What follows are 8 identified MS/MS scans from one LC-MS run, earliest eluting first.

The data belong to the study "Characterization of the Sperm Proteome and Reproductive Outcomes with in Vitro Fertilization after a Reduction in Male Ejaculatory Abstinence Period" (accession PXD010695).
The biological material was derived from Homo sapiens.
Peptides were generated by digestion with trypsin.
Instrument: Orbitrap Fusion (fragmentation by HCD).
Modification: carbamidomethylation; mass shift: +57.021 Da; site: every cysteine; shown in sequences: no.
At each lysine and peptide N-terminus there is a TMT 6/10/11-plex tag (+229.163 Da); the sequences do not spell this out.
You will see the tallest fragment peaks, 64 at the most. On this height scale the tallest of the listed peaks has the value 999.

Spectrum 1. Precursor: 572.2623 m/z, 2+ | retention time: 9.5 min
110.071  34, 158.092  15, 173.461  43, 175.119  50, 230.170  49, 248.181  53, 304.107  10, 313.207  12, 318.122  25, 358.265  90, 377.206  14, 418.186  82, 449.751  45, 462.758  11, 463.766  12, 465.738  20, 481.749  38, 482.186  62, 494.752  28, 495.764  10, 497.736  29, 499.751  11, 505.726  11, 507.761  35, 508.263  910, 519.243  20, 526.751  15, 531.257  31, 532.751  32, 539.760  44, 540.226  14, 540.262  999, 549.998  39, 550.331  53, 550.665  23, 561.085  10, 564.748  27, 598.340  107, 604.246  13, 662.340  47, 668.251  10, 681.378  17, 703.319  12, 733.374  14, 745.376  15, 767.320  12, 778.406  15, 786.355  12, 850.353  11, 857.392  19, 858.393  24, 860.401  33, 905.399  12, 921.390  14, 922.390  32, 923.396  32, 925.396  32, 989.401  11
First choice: M[Oxidation]VADM[Oxidation]CR - fairly high
Annotated peaks:
m/z 158.092: y1-NH3
m/z 175.119: y1
m/z 230.170: tag ion
m/z 318.122: y2-NH3
m/z 377.206: b1
m/z 418.186: y3-CH4SO
m/z 482.186: y3
m/z 540.262: precursor-CH4SO^2
m/z 598.340: b4-CH4SO
m/z 662.340: b4
m/z 668.251: y5
m/z 703.319: y6-CH4SO
m/z 745.376: b5-CH4SO
m/z 767.320: y6

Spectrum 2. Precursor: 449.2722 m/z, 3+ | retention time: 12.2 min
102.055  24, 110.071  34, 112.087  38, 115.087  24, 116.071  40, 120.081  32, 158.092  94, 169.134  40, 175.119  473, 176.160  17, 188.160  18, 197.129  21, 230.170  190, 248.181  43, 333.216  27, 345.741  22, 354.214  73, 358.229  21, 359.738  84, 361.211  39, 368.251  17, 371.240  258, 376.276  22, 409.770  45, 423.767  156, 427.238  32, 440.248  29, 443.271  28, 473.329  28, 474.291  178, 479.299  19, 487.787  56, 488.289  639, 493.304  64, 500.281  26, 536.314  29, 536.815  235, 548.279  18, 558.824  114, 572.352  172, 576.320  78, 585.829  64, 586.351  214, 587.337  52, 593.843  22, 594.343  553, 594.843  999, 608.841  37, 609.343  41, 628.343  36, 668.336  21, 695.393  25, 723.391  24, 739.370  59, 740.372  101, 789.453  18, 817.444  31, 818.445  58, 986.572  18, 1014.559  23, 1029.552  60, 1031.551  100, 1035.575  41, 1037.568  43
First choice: MKQEPVR - high
Annotated peaks:
m/z 102.055: E immonium
m/z 112.087: R-NH3 immonium
m/z 158.092: y1-NH3
m/z 175.119: y1
m/z 230.170: tag ion
m/z 333.216: a1
m/z 354.214: y3-NH3
m/z 359.738: b2^2
m/z 361.211: b1
m/z 371.240: y3
m/z 423.767: b3^2
m/z 443.271: precursor-H2O^3
m/z 488.289: b4^2
m/z 493.304: y6^2
m/z 500.281: y4
m/z 536.815: b5^2
m/z 586.351: b6^2
m/z 628.343: y5

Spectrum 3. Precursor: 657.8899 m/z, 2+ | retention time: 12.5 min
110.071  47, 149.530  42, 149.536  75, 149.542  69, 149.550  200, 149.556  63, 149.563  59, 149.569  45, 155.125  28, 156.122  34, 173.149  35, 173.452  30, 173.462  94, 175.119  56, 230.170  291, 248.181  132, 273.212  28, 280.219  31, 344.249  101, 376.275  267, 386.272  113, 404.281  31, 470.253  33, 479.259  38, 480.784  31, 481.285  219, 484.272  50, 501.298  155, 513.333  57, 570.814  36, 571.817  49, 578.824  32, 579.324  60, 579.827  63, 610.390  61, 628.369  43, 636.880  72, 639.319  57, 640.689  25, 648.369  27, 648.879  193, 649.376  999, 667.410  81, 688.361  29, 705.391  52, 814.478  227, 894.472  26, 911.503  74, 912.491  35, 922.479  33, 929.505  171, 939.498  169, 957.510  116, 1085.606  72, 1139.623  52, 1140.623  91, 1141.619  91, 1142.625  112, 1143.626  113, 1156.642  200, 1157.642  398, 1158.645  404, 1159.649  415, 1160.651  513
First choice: RDFGPHK - high
Annotated peaks:
m/z 110.071: H immonium
m/z 230.170: tag ion
m/z 376.275: y1
m/z 386.272: b1
m/z 470.253: b6^2
m/z 484.272: b2-NH3
m/z 501.298: b2
m/z 513.333: y2
m/z 610.390: y3
m/z 648.369: b3
m/z 648.879: precursor-H2O^2
m/z 649.376: precursor-NH3^2
m/z 667.410: y4
m/z 688.361: b4-NH3
m/z 705.391: b4
m/z 814.478: y5
m/z 911.503: y6-H2O
m/z 922.479: b6-NH3
m/z 929.505: y6
m/z 939.498: b6

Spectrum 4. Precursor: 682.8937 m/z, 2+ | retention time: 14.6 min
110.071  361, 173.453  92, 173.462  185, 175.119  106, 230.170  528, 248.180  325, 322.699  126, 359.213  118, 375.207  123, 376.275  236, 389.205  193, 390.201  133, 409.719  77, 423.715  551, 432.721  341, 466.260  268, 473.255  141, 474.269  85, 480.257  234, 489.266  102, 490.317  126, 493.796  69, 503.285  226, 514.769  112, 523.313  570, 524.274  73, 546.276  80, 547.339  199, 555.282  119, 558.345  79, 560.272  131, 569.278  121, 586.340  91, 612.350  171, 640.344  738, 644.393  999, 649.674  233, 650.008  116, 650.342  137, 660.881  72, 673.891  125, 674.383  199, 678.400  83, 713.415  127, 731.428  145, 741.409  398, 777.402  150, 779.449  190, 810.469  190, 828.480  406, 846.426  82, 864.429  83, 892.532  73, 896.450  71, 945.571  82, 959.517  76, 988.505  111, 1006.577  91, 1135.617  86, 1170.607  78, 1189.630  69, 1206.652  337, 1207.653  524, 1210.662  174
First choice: ENITSNTK - fairly high
Annotated peaks:
m/z 230.170: tag ion
m/z 359.213: b1
m/z 376.275: y1
m/z 473.255: b2
m/z 558.345: a3
m/z 586.340: b3
m/z 673.891: precursor-H2O^2
m/z 674.383: precursor-NH3^2
m/z 678.400: y4
m/z 779.449: y5
m/z 892.532: y6
m/z 1006.577: y7

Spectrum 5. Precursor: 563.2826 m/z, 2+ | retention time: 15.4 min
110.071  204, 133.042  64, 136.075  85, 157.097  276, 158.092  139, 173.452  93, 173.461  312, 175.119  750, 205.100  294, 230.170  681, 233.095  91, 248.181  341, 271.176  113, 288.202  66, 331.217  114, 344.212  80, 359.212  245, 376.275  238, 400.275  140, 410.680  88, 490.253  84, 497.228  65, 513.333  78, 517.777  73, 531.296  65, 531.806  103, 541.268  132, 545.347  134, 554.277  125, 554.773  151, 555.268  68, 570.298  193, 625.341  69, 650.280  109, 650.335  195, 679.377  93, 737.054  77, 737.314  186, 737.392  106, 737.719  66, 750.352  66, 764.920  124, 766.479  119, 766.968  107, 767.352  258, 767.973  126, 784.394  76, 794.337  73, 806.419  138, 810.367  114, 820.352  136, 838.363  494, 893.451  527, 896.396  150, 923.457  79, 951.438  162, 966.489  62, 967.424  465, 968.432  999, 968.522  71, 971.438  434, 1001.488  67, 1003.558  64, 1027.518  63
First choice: EMCSTLR - high
Annotated peaks:
m/z 133.042: C(cam) immonium
m/z 158.092: y1-NH3
m/z 175.119: y1
m/z 230.170: tag ion
m/z 271.176: y2-NH3
m/z 288.202: y2
m/z 331.217: a1
m/z 359.212: b1
m/z 490.253: b2
m/z 554.277: precursor-H2O^2
m/z 554.773: precursor-NH3^2
m/z 650.280: b3
m/z 737.314: b4
m/z 767.352: y6
m/z 810.367: a5
m/z 820.352: b5-H2O
m/z 838.363: b5
m/z 951.438: b6

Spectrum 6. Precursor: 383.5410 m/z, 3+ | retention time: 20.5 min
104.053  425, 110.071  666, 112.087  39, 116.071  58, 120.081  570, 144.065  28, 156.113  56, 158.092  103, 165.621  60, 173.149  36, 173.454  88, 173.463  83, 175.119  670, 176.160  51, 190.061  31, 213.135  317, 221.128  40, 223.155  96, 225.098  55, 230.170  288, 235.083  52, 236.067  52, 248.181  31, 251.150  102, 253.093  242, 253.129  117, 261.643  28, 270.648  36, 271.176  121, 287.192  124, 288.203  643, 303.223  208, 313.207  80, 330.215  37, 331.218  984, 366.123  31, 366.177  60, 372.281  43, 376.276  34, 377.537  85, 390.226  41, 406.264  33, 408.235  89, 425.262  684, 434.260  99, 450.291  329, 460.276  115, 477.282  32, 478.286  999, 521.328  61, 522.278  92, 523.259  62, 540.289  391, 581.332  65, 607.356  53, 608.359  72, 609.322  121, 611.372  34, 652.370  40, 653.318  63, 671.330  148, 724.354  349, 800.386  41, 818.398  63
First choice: TFMDHLR - high
Annotated peaks:
m/z 104.053: M immonium
m/z 110.071: H immonium
m/z 112.087: R-NH3 immonium
m/z 120.081: F immonium
m/z 158.092: y1-NH3
m/z 175.119: y1
m/z 213.135: y3^2
m/z 223.155: int(HL-CO)
m/z 225.098: int(DH-CO)
m/z 230.170: tag ion
m/z 251.150: int(HL)
m/z 253.093: int(DH)
m/z 261.643: y4-H2O^2
m/z 270.648: y4^2
m/z 271.176: y2-NH3
m/z 288.203: y2
m/z 303.223: a1
m/z 331.218: b1
m/z 366.177: int(DHL)
m/z 377.537: precursor-H2O^3
m/z 408.235: y3-NH3
m/z 425.262: y3
m/z 450.291: a2
m/z 460.276: b2-H2O
m/z 478.286: b2
m/z 522.278: y4-H2O
m/z 523.259: y4-NH3
m/z 540.289: y4
m/z 581.332: a3
m/z 609.322: b3
m/z 653.318: y5-H2O
m/z 671.330: y5
m/z 724.354: b4
m/z 800.386: y6-H2O
m/z 818.398: y6

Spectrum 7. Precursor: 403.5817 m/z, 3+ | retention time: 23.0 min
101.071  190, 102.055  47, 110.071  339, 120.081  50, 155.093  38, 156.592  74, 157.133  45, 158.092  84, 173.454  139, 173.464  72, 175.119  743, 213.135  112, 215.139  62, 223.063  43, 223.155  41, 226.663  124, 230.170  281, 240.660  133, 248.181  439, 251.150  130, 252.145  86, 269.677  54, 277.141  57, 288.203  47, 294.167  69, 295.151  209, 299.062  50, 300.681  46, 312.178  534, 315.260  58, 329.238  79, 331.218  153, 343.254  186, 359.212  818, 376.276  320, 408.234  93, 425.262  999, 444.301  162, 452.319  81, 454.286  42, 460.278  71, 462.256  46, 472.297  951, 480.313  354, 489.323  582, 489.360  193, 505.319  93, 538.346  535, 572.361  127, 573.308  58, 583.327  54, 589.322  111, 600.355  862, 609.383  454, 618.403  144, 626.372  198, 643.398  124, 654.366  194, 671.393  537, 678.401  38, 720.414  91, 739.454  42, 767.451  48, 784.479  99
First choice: ELQALLHR - high
Annotated peaks:
m/z 101.071: Q immonium
m/z 102.055: E immonium
m/z 110.071: H immonium
m/z 156.592: y2^2
m/z 158.092: y1-NH3
m/z 175.119: y1
m/z 213.135: y3^2
m/z 223.155: int(LH-CO)
m/z 230.170: tag ion
m/z 251.150: int(LH)
m/z 269.677: y4^2
m/z 294.167: y2-H2O
m/z 295.151: y2-NH3
m/z 312.178: y2
m/z 331.218: a1
m/z 359.212: b1
m/z 408.234: y3-NH3
m/z 425.262: y3
m/z 444.301: a2
m/z 454.286: b2-H2O
m/z 472.297: b2
m/z 538.346: y4
m/z 572.361: a3
m/z 583.327: b3-NH3
m/z 600.355: b3
m/z 609.383: y5
m/z 643.398: a4
m/z 654.366: b4-NH3
m/z 671.393: b4
m/z 720.414: y6-NH3
m/z 767.451: b5-NH3
m/z 784.479: b5

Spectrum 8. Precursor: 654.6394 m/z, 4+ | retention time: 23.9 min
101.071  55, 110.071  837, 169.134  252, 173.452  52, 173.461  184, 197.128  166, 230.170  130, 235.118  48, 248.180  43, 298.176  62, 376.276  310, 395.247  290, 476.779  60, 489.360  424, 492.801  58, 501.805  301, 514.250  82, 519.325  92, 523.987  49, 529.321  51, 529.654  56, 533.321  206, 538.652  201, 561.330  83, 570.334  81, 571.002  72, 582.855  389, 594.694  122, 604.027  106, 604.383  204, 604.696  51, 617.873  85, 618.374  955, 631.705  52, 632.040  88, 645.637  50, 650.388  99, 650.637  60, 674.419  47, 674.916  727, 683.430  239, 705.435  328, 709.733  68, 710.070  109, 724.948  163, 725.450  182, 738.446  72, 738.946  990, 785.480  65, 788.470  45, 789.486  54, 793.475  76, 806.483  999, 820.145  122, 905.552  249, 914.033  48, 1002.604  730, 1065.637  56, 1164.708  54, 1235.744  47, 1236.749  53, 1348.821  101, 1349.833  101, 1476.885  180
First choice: SKDYIVALQHPVTTDIK - high
Annotated peaks:
m/z 101.071: Q immonium
m/z 110.071: H immonium
m/z 169.134: int(PV-CO)
m/z 197.128: int(PV)
m/z 230.170: tag ion
m/z 235.118: int(HP)
m/z 298.176: int(PVT)
m/z 376.276: y1
m/z 395.247: b3^2
m/z 476.779: b4^2
m/z 489.360: y2
m/z 492.801: y7-H2O^2
m/z 501.805: y7^2
m/z 514.250: int(PVTTD)
m/z 533.321: b5^2
m/z 538.652: b10^3
m/z 561.330: y8-H2O^2
m/z 570.334: y8^2
m/z 571.002: b11^3
m/z 582.855: b6^2
m/z 604.027: b12^3
m/z 604.383: y3
m/z 618.374: b7^2
m/z 650.388: precursor-NH3^4
m/z 650.637: precursor-NH3^4 M+1
m/z 674.916: b8^2
m/z 705.435: y4
m/z 709.733: b15^3
m/z 710.070: b15^3 M+1
m/z 738.946: b9^2
m/z 788.470: y5-H2O
m/z 789.486: b3
m/z 806.483: y5
m/z 905.552: y6
m/z 914.033: y14^2
m/z 1002.604: y7
m/z 1065.637: b5
m/z 1164.708: b6
m/z 1235.744: b7
m/z 1236.749: b7 M+1
m/z 1348.821: b8
m/z 1349.833: b8 M+1
m/z 1476.885: b9